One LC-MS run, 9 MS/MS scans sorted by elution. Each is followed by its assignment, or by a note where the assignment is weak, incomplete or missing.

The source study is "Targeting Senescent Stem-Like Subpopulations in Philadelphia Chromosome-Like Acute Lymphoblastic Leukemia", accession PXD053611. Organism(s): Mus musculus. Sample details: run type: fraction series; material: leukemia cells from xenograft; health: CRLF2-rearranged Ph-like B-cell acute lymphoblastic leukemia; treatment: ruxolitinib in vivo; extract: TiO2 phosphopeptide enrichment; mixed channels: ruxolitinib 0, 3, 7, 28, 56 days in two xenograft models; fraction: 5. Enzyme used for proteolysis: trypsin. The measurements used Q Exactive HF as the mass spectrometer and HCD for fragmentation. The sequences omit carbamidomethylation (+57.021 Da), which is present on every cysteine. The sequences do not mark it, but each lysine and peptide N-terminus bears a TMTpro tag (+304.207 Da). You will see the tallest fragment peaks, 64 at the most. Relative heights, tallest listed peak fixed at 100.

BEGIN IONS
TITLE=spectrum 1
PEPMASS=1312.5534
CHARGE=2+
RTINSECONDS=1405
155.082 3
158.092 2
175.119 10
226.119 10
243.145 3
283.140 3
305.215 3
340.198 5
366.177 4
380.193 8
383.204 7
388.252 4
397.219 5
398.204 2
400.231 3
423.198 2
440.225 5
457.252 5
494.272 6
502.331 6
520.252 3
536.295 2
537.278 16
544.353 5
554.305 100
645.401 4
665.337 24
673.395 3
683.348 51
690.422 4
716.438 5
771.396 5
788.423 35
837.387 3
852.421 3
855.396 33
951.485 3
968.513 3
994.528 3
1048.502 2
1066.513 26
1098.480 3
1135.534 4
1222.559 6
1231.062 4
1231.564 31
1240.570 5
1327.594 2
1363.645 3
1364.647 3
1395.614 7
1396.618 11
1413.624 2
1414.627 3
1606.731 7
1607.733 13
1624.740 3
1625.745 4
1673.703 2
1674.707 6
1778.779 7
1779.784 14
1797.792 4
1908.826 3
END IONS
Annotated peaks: {"int PG": 155.082, "y1-NH3": 158.092, "y1": 175.119, "int PQ": 226.119, "int GPQ": 283.140, "intact tag": 305.215, "int PGPQ": 380.193, "y3-NH3": 383.204, "y3": 400.231, "y4-NH3": 440.225, "y4": 457.252, "y5-NH3": 537.278, "b2-CH4SO": 544.353, "y5": 554.305, "y6-H2O": 665.337, "b3-CH4SO": 673.395, "y6": 683.348, "b4-CH4SO": 788.423, "y8-H2O": 837.387, "b4": 852.421, "y8": 855.396, "b5-CH4SO": 951.485, "b6-CH4SO": 1066.513, "y10": 1098.480, "y13-H3PO4": 1395.614, "y13-H3PO4 isotope": 1396.618, "y15-H3PO4": 1673.703, "y15-H3PO4 isotope": 1674.707}
Shortlist:
- M(+15.99)REDYDS(+79.97)VEQDGDEPGPQR picked at isotope +1 95%
Matched intensity: 67%
Backbone bonds with an ion: 8 of 18
Protein's organism: Mus musculus
Measured neutral mass: 2623.092 Da (M+1 peak)
Stretches of unproven order: M1-D4, Y5-E9, Q10-D11, G12-D13, P17-Q18

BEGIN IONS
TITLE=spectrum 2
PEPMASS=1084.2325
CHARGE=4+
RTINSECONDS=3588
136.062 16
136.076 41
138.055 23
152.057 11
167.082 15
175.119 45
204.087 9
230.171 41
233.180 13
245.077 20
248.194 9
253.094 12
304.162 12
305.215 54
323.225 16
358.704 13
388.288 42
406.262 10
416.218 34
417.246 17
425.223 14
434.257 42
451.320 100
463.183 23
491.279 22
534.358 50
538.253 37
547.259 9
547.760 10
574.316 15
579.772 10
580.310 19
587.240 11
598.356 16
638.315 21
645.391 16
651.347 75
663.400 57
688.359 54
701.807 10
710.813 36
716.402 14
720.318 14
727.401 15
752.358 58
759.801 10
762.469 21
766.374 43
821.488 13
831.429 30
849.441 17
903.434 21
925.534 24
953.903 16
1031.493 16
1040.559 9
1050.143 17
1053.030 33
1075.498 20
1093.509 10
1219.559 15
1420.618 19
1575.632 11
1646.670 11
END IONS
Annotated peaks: {"immonium Y": 136.076, "intact tag": 305.215, "b4-H3PO4^2": 358.704, "b5-H3PO4^2": 416.218, "y1": 451.320, "y2-CH4SO": 534.358, "b7-H3PO4^2": 538.253, "b7^2": 587.240, "y2": 598.356, "y3-CH4SO": 663.400, "b10-H3PO4^2": 710.813, "b4-H3PO4": 716.402, "y3": 727.401, "b10^2": 759.801, "y4-CH4SO": 762.469, "b5-H3PO4": 831.429, "y5-CH4SO": 925.534, "y6-CH4SO": 1040.559, "b7-H3PO4": 1075.498, "b10-H3PO4": 1420.618}
Shortlist:
- GRES(+79.97)DEDTEDAS(+79.97)ETDLAKHDEEDYVEM(+15.99)K picked at isotope +2 35%
- GRES(+79.97)DEDTEDASET(+79.97)DLAKHDEEDYVEM(+15.99)K picked at isotope +2 30%
- GRES(+79.97)DEDTEDASETDLAKHDEEDY(+79.97)VEM(+15.99)K picked at isotope +2 20%
- none of these 15%
The doubt is over which residue is modified.
Protein's organism: Mus musculus
Measured neutral mass: 4332.901 Da (M+2 peak)

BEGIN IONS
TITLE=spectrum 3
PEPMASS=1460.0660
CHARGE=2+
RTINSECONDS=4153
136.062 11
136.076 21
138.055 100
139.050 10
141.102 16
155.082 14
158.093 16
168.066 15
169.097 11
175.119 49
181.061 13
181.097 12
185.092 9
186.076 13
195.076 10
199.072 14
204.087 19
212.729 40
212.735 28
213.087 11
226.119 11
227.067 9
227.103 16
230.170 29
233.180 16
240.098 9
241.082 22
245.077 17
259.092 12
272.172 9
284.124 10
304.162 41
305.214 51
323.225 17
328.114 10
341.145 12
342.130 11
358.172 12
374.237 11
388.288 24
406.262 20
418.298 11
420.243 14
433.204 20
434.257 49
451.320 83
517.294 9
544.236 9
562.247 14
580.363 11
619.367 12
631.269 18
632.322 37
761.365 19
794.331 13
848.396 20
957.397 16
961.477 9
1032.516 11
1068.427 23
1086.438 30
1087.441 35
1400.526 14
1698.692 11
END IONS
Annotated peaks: {"immonium Y": 136.076, "y1-NH3": 158.093, "y1": 175.119, "y2": 304.162, "intact tag": 305.214, "a1": 406.262, "y3": 433.204, "b1": 434.257, "b2-CH4SO": 517.294, "y4-H2O": 544.236, "y4": 562.247, "y5-H3PO4": 631.269, "b3-CH4SO": 632.322, "b4-CH4SO": 761.365, "y6-H3PO4": 794.331, "y7-H3PO4": 957.397, "y8-H3PO4": 1086.438, "b6-H2O": 1087.441}
Shortlist:
- EM(+15.99)DES(+79.97)LANLSEDEYYS(+79.97)EEER picked at isotope +1 75%
- EM(+15.99)DESLANLS(+79.97)EDEYYS(+79.97)EEER picked at isotope +1 5%
- none of these 20%
The doubt is over which residue is modified.
Measured neutral mass: 2918.117 Da (M+1 peak)

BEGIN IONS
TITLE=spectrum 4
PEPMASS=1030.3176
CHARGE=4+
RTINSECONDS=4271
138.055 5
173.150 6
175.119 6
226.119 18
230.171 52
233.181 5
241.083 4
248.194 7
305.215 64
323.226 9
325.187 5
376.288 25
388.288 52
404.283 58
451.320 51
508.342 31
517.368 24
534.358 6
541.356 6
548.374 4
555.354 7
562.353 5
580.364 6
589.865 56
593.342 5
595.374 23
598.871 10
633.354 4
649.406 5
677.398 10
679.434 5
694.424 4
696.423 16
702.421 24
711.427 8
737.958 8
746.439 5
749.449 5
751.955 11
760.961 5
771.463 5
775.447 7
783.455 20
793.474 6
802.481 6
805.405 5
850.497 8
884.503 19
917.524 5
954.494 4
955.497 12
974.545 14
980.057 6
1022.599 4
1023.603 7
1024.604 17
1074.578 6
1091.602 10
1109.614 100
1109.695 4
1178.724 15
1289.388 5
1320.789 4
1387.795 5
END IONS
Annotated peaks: {"int PQ": 226.119, "intact tag": 305.215, "int PQV": 325.187, "a1": 376.288, "b1": 404.283, "y1": 451.320, "y2": 508.342, "b2": 517.368, "int TK": 534.358, "b4^2": 555.354, "b5-H3PO4^2": 589.865, "int CK": 593.342, "y3": 595.374, "a3": 649.406, "b3": 677.398, "y4": 696.423, "b7-H3PO4^2": 702.421, "int TNTK": 749.449, "b8-H3PO4^2": 751.955, "y9^2": 771.463, "y5": 783.455, "b9-H3PO4^2": 802.481, "y6": 884.503, "b11-H3PO4^2": 917.524, "b12-H3PO4^2": 974.545, "y13^2": 980.057, "y8-H2O": 1091.602, "y8": 1109.614, "b4": 1109.695, "b5-H3PO4": 1178.724}
Shortlist:
- VLCKS(+79.97)PQVTTENITTNTKPQTSTSGK picked at isotope +1 98%
Matched intensity: 68%
Backbone bonds with an ion: 13 of 25
Protein's organism: Mus musculus
Measured neutral mass: 4117.241 Da (M+1 peak)
Stretches of unproven order: S5-I13, T14-T17, P19-Q20

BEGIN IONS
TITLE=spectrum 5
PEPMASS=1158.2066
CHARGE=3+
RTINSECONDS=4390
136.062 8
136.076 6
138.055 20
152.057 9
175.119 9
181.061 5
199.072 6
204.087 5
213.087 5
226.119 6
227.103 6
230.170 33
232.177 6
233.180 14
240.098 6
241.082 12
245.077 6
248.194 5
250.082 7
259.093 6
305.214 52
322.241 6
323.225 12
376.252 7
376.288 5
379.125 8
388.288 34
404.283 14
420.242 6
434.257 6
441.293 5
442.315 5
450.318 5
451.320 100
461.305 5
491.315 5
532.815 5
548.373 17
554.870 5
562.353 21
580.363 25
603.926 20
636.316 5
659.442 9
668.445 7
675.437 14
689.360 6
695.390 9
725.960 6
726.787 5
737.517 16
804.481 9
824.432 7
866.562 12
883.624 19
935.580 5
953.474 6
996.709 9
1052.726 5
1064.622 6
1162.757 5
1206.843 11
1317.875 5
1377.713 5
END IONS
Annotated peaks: {"intact tag": 305.214, "y2^2": 442.315, "y1": 451.320, "b4-H3PO4^2": 532.815, "y5^2": 603.926, "y6-H2O^2": 659.442, "y6^2": 668.445, "y7^2": 725.960, "b1": 737.517, "b2": 866.562, "y2": 883.624, "b3-H3PO4": 935.580, "y3": 996.709, "b4-H3PO4": 1064.622, "y5": 1206.843, "y6-H2O": 1317.875}
Shortlist:
- KES(+79.97)ES(+79.97)EDS(+79.97)S(+79.97)DDEPLIKK 98%
Matched intensity: 39%
Backbone bonds with an ion: 8 of 16
Protein's organism: Mus musculus
Measured neutral mass: 3471.598 Da
Stretches of unproven order: S3-D10, P13-L14

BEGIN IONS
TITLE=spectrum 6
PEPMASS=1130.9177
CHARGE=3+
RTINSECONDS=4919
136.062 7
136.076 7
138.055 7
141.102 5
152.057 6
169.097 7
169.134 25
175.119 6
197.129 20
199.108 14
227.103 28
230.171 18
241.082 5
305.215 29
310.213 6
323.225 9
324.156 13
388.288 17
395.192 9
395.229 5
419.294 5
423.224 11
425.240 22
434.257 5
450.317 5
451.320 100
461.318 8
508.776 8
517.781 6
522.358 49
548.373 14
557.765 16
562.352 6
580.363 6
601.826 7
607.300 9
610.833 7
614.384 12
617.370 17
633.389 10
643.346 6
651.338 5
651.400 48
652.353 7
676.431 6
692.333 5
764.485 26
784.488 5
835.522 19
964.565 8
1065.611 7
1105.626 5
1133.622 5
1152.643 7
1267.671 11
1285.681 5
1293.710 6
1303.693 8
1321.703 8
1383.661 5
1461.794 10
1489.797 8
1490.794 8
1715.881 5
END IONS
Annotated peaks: {"int PA-CO": 141.102, "int PA": 169.097, "int PV-CO": 169.134, "int PV": 197.129, "int TP": 199.108, "int PE": 227.103, "intact tag": 305.215, "int PVI": 310.213, "int PEP": 324.156, "int PAPE": 395.192, "int PEPV": 423.224, "int PVID": 425.240, "y1": 451.320, "b1": 461.318, "b7-H3PO4^2": 517.781, "y2": 522.358, "b7-H2O^2": 557.765, "b8-H2O^2": 607.300, "b9-H3PO4^2": 610.833, "b3-H3PO4": 617.370, "y3-H2O": 633.389, "int PEPVID": 651.338, "y3": 651.400, "y4": 764.485, "y5": 835.522, "y6": 964.565, "y7": 1065.611, "b8-H3PO4": 1133.622, "y8": 1152.643, "y9": 1267.671, "b10-H3PO4": 1321.703, "b12-H3PO4": 1489.797, "b12-H3PO4 isotope": 1490.794, "b14-H3PO4": 1715.881}
Shortlist:
- RSS(+79.97)TSQTVSTPAPEPVIDSTEAIEAK picked at isotope +1 30%
- RSSTSQT(+79.97)VSTPAPEPVIDSTEAIEAK picked at isotope +1 25%
- RS(+79.97)STSQTVSTPAPEPVIDSTEAIEAK picked at isotope +1 20%
- RSSTS(+79.97)QTVSTPAPEPVIDSTEAIEAK picked at isotope +1 15%
- none of these 10%
The doubt is over which residue is modified.
Protein's organism: Mus musculus
Measured neutral mass: 3389.731 Da (M+1 peak)

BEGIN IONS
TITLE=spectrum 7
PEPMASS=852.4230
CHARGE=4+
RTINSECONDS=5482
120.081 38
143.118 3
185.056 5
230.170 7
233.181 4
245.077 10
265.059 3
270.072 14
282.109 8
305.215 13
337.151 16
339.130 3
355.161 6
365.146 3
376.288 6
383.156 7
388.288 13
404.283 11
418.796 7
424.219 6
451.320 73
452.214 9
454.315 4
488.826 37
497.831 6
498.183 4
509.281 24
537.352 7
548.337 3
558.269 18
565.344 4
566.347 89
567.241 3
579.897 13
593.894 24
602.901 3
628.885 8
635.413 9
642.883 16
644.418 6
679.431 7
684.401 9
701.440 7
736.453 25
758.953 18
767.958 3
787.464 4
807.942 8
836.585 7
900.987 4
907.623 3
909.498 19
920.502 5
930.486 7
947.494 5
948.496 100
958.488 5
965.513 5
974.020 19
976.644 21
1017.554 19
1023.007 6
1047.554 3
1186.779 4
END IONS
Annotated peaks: {"immonium F": 120.081, "int ED": 245.077, "int S(+79.97)P": 265.059, "intact tag": 305.215, "a1": 376.288, "b1": 404.283, "b2^2": 418.796, "y1": 451.320, "b3^2": 454.315, "b4-H3PO4^2": 488.826, "y7-H3PO4^2": 509.281, "b5-H3PO4^2": 537.352, "y2-H2O": 548.337, "y7^2": 558.269, "y2": 566.347, "b6-H3PO4^2": 593.894, "b6^2": 642.883, "b7-H3PO4^2": 644.418, "y3": 679.431, "b7-H2O^2": 684.401, "b8-H3PO4^2": 701.440, "y4": 736.453, "b9-H3PO4^2": 758.953, "b10-H3PO4^2": 787.464, "b9^2": 807.942, "b2": 836.585, "b3": 907.623, "b12-H3PO4^2": 909.498, "y6-H3PO4": 920.502, "b12^2": 958.488, "b13-H3PO4^2": 974.020, "b4-H3PO4": 976.644, "y7-H3PO4": 1017.554, "b13^2": 1023.007, "b14-H3PO4^2": 1047.554, "b6-H3PO4": 1186.779}
Shortlist:
- VKAS(+79.97)PITNDGEDEFVPS(+79.97)DGLDK picked at isotope +1 99%
Matched intensity: 68%
Backbone bonds with an ion: 12 of 21
Protein's organism: Mus musculus
Measured neutral mass: 3405.663 Da (M+1 peak)
Stretches of unproven order: S4-I6, T7-D9, G10-D12, F14-V15, P16-D18

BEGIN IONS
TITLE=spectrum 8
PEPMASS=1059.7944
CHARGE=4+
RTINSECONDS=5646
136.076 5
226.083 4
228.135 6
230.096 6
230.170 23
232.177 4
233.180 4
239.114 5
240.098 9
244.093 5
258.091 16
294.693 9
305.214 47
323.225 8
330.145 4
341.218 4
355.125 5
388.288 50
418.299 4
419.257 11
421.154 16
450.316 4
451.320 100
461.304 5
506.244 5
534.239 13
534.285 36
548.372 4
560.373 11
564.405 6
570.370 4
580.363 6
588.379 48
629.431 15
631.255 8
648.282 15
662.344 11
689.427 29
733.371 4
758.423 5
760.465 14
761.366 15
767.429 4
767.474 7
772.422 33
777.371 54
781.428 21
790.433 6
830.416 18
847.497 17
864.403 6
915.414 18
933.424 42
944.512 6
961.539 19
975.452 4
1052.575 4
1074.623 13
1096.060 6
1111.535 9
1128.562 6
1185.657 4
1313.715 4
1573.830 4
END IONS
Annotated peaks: {"immonium Y": 136.076, "int LN": 228.135, "int PC-CO": 230.096, "int TH": 239.114, "int DQ": 244.093, "int PC": 258.091, "y2^2": 294.693, "intact tag": 305.214, "int LNI": 341.218, "b1": 419.257, "int PCY": 421.154, "y1": 451.320, "int PCYL": 534.239, "b2": 534.285, "y2-H2O": 570.370, "y2": 588.379, "int PVK": 629.431, "int PCYLN": 648.282, "b3": 662.344, "y3": 689.427, "y4": 760.465, "int PCYLNI": 761.366, "b4": 777.371, "b9-H3PO4^2": 781.428, "b9^2": 830.416, "y5": 847.497, "b5": 864.403, "b6-H3PO4": 933.424, "y6-NH3": 944.512, "y6": 961.539, "y7": 1074.623, "y8-NH3": 1185.657, "y9-NH3": 1313.715, "y11": 1573.830}
Shortlist:
- NDQDSS(+79.97)PVKPCYLNILENEQQLNSATHK picked at isotope +1 98%
Matched intensity: 70%
Backbone bonds with an ion: 14 of 27
Protein's organism: Mus musculus
Measured neutral mass: 4235.148 Da (M+1 peak)
Stretches of unproven order: S6-K9, P10-E17, N18-Q21

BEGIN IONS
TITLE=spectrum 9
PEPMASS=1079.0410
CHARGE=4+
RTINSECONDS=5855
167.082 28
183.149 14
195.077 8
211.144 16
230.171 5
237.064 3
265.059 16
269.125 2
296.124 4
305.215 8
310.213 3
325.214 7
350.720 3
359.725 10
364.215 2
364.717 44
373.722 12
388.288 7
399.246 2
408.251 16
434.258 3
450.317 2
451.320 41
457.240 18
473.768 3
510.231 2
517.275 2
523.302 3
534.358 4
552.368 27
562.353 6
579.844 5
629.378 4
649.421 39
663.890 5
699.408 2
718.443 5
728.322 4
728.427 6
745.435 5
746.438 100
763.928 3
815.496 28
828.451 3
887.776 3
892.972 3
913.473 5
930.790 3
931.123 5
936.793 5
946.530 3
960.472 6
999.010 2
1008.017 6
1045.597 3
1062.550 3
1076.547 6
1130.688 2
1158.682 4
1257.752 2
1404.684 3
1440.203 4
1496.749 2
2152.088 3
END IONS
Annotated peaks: {"int LP-CO": 183.149, "int LP": 211.144, "int PS(+79.97)-CO": 237.064, "int PS(+79.97)": 265.059, "int PGN": 269.125, "intact tag": 305.215, "int PLV": 310.213, "y3^2": 325.214, "y4-H3PO4^2": 359.725, "y5-H3PO4^2": 408.251, "b1": 434.258, "y1": 451.320, "y5^2": 457.240, "b5^2": 473.768, "b6^2": 523.302, "y2-H2O": 534.358, "y2": 552.368, "b7^2": 579.844, "b8^2": 629.378, "y3": 649.421, "b9-H3PO4^2": 663.890, "b10-H3PO4^2": 699.408, "y4-H3PO4": 718.443, "b11-H3PO4^2": 763.928, "y5-H3PO4": 815.496, "b12-H3PO4^2": 828.451, "b13-H3PO4^2": 892.972, "y5": 913.473, "b5": 946.530, "b15-H3PO4^2": 1008.017, "b6": 1045.597, "b16-H3PO4^2": 1076.547, "a7": 1130.688, "b7": 1158.682, "b8": 1257.752, "b23-H3PO4^2": 1404.684, "b24-H3PO4^2": 1440.203, "b25-H3PO4^2": 1496.749, "b16-H3PO4": 2152.088}
Shortlist:
- ERVQEVLVS(+79.97)AEEETEHPGNSATEALPLVPS(+79.97)PTK picked at isotope +1 99%
Matched intensity: 56%
Backbone bonds with an ion: 9 of 32
Protein's organism: Mus musculus
Measured neutral mass: 4312.135 Da (M+1 peak)
Stretches of unproven order: R2-E5, S9-V28, P29-S30